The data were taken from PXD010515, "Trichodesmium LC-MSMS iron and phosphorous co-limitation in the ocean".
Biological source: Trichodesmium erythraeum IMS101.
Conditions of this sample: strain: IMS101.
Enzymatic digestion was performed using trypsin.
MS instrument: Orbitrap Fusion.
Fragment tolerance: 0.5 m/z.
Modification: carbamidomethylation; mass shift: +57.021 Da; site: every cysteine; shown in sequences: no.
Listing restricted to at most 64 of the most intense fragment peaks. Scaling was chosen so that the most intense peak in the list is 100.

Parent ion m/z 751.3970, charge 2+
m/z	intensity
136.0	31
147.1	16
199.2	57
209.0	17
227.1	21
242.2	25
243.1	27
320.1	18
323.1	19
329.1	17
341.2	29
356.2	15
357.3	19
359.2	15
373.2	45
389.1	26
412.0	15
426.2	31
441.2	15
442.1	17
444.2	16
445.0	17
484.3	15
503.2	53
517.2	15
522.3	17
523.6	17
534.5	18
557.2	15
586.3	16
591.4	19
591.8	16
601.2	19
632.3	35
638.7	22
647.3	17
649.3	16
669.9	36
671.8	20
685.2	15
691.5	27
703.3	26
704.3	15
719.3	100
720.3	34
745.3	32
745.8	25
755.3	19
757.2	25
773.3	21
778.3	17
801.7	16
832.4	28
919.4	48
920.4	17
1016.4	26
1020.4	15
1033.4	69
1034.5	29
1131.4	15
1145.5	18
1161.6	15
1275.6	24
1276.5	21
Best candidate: LLNQNSISENLEK
Est. probability: 99%
Elemental formula: C63H108N18O24; Monoisotopic mass: 1500.7784 Da; Precursor mass error: +0.7 ppm; Backbone bonds with an ion: 10 of 12; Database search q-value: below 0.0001; Source protein: GCN5-related N-acetyltransferase (Tery_0901, Q117M2); Species: Trichodesmium erythraeum
What each peak is: {"y6": 719.3, "y9": 1033.4, "a2": 199.2, "y4": 503.2, "y8": 919.4, "y5": 632.3, "y6 M+1": 720.3, "y9 M+1": 1034.5, "b3": 341.2, "y7": 832.4, "y3": 389.1, "y9-NH3": 1016.4, "y11": 1275.6, "b2": 227.1, "y11 M+1": 1276.5, "b3-H2O": 323.1, "b2-H2O": 209.0, "y8 M+1": 920.4, "y1": 147.1, "y10": 1161.6, "y9(2+)": 517.2, "a4": 441.2}